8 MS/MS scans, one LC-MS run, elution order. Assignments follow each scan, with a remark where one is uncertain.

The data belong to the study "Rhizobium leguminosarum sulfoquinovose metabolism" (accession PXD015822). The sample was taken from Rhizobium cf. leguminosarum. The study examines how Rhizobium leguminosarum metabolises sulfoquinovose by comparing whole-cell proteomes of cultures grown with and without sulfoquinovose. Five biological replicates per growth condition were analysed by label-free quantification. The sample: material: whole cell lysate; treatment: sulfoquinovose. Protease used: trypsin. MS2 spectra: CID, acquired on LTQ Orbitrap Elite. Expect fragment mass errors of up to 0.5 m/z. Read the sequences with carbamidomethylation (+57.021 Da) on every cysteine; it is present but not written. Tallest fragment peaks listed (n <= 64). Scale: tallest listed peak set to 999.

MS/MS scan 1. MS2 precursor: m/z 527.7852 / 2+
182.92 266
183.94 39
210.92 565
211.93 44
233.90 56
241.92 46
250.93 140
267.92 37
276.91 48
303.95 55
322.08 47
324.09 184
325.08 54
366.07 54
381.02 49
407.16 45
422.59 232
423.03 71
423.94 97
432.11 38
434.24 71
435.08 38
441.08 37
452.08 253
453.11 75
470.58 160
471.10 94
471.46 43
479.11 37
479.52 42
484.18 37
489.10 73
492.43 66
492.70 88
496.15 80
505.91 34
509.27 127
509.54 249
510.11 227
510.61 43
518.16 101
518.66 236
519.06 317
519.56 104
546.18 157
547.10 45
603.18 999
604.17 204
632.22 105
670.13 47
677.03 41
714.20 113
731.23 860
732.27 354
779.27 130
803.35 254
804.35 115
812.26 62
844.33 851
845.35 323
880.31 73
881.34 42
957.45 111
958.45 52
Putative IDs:
1. PLIQGGGQER - 99%
Calculated monoisotopic mass: 1053.5567 Da
Mass error: -0.8 ppm
Marked peaks:
a2: 182.92
b2: 210.92
y2: 303.95
b3: 324.09
y7(2+): 366.07
y8(2+): 422.59
y3: 432.11
b4-H2O: 434.24
b4: 452.08
b4+i: 453.11
y4-H2O: 471.10
y4: 489.10
b5: 509.27
precursor-H2O(2+): 519.06
y5: 546.18
y5+i: 547.10
y6: 603.18
y6+i: 604.17
y7-NH3: 714.20
y7: 731.23
y7+i: 732.27
y8: 844.33
y8+i: 845.35
b9: 880.31
b9+i: 881.34
y9: 957.45
y9+i: 958.45

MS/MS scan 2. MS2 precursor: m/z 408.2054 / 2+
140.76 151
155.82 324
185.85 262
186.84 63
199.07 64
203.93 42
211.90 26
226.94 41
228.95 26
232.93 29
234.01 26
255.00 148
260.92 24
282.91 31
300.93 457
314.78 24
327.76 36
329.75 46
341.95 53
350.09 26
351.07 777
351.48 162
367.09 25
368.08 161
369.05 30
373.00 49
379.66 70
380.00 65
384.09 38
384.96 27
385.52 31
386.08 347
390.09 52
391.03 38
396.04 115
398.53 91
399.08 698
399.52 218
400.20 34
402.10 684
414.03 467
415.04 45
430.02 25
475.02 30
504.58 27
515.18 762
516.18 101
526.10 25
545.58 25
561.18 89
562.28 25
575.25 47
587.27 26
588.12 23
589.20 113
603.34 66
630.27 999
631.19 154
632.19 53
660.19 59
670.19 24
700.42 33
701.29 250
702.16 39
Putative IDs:
1. GGADIFVH - 99%
Calculated monoisotopic mass: 814.3974 Da
Mass error: -1.4 ppm
Marked peaks:
y1: 155.82
b3: 185.85
y2: 255.00
b4-H2O: 282.91
b4: 300.93
y6(2+): 351.07
y3-H2O: 384.09
b5-H2O: 396.04
precursor-H2O(2+): 399.08
y3: 402.10
b5: 414.03
b5+i: 415.04
y4: 515.18
y4+i: 516.18
b6: 561.18
b6+i: 562.28
y5: 630.27
y5+i: 631.19
b7: 660.19
y6: 701.29
y6+i: 702.16

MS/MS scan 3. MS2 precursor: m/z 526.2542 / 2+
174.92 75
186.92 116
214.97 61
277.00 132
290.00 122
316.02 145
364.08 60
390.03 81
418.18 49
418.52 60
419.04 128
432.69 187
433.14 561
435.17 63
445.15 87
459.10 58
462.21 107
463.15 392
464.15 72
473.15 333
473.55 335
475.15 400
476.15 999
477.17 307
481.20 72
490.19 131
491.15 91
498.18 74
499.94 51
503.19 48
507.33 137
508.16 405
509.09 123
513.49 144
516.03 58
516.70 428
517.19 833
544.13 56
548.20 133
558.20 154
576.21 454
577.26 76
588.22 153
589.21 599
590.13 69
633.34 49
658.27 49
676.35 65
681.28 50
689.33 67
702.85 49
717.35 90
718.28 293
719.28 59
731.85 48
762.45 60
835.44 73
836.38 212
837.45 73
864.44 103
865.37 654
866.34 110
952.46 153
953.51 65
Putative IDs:
1. VSFEIGQ(deam)DR - 98%
Calculated monoisotopic mass: 1050.4982 Da
Mass error: -4.1 ppm
Marked peaks:
y1: 174.92
b2: 186.92
y2: 290.00
b3-H2O: 316.02
y3: 419.04
y7(2+): 433.14
a4: 435.17
b4-H2O: 445.15
y4-NH3: 459.10
b4: 463.15
b4+i: 464.15
y4: 476.15
y4+i: 477.17
precursor-H2O(2+): 517.19
b5-H2O: 558.20
b5: 576.21
b5+i: 577.26
y5: 589.21
y5+i: 590.13
b6: 633.34
y6: 718.28
y6+i: 719.28
b7: 762.45
y7: 865.37
y7+i: 866.34
y8: 952.46
y8+i: 953.51

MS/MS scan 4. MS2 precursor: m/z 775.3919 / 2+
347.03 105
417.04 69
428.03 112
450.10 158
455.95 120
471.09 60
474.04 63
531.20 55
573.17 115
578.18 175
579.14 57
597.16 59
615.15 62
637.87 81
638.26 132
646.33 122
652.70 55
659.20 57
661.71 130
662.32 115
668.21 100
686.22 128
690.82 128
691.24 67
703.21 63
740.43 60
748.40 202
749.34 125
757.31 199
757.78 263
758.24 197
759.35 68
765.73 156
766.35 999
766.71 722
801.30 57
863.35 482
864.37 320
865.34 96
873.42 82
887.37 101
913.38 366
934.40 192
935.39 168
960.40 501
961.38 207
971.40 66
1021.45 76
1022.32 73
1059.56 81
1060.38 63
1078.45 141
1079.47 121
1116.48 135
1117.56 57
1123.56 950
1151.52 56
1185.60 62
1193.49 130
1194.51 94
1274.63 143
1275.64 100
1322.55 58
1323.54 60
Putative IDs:
1. QFGTGVSNIN(deam)AIAEK - 90%
2. QFGTGVSN(deam)INAIAEK - 5%
Calculated monoisotopic mass: 1548.7784 Da
Mass error: -5.9 ppm
Marked peaks (top candidate):
y3: 347.03
b4-NH3: 417.04
b5-NH3: 474.04
y5: 531.20
b6-NH3: 573.17
y13(2+): 637.87
y6: 646.33
b7-H2O: 659.20
precursor-H2O(2+): 766.35
y8: 873.42
b9-NH3: 887.37
y9: 960.40
y9+i: 961.38
y10: 1059.56
y10+i: 1060.38
y11: 1116.48
y11+i: 1117.56
b12-H2O: 1185.60
y13 or b13: 1274.63

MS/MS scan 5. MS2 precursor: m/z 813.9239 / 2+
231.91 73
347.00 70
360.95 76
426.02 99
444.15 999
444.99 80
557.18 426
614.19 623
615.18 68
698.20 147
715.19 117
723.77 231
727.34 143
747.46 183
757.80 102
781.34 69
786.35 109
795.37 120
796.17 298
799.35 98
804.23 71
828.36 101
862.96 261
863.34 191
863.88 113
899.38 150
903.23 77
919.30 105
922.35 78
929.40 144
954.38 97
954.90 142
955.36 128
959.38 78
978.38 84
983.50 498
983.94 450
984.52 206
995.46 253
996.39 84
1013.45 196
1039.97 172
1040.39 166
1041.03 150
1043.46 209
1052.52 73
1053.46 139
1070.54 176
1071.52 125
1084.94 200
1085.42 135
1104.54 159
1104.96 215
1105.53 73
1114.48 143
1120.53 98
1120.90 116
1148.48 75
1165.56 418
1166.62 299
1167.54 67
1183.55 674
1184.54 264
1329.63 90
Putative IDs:
1. NVADLANTTIGLPN(deam)GR - 95%
Calculated monoisotopic mass: 1625.8373 Da
Mass error: -2.5 ppm
Marked peaks:
y3: 347.00
y4: 444.15
y4+i: 444.99
y5: 557.18
y6: 614.19
y6+i: 615.18
b7: 698.20
y7: 727.34
b8-H2O: 781.34
b8: 799.35
y8: 828.36
y9: 929.40
b10-H2O: 995.46
b10: 1013.45
y10: 1043.46
b11-H2O: 1052.52
b11-NH3: 1053.46
b11: 1070.54
b11+i: 1071.52
y11: 1114.48
b12-H2O: 1165.56
b12-H2O+i: 1166.62
b12: 1183.55
b12+i: 1184.54

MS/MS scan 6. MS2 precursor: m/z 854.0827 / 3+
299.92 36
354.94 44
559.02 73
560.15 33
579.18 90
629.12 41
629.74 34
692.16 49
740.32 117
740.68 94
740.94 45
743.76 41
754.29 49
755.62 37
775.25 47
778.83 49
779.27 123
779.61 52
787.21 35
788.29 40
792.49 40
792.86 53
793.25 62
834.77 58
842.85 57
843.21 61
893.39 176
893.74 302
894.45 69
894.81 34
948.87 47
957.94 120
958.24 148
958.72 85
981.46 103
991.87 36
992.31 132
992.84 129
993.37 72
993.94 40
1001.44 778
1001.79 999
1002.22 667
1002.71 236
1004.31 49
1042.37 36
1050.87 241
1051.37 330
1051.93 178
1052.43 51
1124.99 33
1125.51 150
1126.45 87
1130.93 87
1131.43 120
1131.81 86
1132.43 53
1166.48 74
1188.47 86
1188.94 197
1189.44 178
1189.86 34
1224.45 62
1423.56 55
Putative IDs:
1. LADCVSETQADIEEHGLLGPIVGH - 99%
Calculated monoisotopic mass: 2559.2275 Da
Mass error: -0.5 ppm
Marked peaks:
y6: 579.18
b7: 775.25
y15(2+): 779.27
y16(2+): 843.21
y17(2+): 893.74
y18(2+): 958.24
y10-H2O: 981.46
y19-H2O(2+) or y19-NH3(2+): 992.84
y19(2+): 1001.79
b9: 1004.31
y20(2+): 1051.37
b21(2+): 1125.51
y21(2+): 1131.43
y22(2+): 1188.94

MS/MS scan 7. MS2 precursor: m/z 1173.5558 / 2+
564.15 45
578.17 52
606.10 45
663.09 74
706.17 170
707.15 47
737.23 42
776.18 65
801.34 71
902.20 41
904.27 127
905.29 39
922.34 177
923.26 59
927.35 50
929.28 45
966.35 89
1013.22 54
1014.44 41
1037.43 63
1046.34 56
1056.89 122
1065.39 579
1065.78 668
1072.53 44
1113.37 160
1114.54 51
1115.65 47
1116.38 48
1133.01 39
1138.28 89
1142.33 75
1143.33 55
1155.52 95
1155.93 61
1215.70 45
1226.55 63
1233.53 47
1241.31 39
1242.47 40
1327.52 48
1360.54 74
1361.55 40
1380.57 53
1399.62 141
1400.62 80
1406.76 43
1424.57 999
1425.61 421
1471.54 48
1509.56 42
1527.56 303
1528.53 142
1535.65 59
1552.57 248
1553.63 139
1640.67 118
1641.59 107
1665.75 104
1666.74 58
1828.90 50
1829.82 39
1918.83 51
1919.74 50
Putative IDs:
1. DTPGFYLQPTLFTEATNQM(ox)R - 90%
Calculated monoisotopic mass: 2345.0998 Da
Mass error: -1.2 ppm
Marked peaks:
y4: 564.15
b6-H2O: 663.09
b7-H2O: 776.18
b8-H2O: 904.27
b8: 922.34
b8+i: 923.26
y8: 966.35
y18-H2O(2+) or y18-NH3(2+): 1056.89
y18(2+): 1065.78
y9: 1113.37
y9+i: 1114.54
y10: 1226.55
b11: 1233.53
y11: 1327.52
b12: 1380.57
y12: 1424.57
y12+i: 1425.61
y13-NH3: 1535.65
y13: 1552.57
y13+i: 1553.63
y14: 1665.75
y14+i: 1666.74
y15: 1828.90
y15+i: 1829.82

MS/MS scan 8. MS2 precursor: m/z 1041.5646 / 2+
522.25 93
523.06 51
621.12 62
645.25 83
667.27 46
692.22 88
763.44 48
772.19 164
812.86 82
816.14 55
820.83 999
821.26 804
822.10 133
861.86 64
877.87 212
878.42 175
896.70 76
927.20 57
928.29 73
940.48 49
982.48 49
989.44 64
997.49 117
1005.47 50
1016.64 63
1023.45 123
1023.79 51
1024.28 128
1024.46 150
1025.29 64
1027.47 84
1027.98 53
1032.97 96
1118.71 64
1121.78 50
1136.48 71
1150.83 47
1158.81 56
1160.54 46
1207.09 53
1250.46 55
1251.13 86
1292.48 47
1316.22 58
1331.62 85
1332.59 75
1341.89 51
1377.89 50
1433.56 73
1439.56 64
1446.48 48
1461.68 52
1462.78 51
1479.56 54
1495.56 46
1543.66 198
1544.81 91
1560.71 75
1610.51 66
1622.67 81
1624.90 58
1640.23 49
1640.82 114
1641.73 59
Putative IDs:
1. VVENPPN(deam)GLGDLLAAVFLSR - 45%
2. VVENPPN(deam)GLGDLIAAVFLSR - 45%
Marked peaks (top candidate):
y4: 522.25
y5: 621.12
y6: 692.22
y15(2+): 772.19
y16(2+): 820.83
y17(2+): 877.87
y9: 989.44
y13: 1331.62
y13+i: 1332.59
b15: 1461.68
b15+i: 1462.78
y15 or b16-NH3: 1543.66
b16: 1560.71
y16: 1640.82
y16+i: 1641.73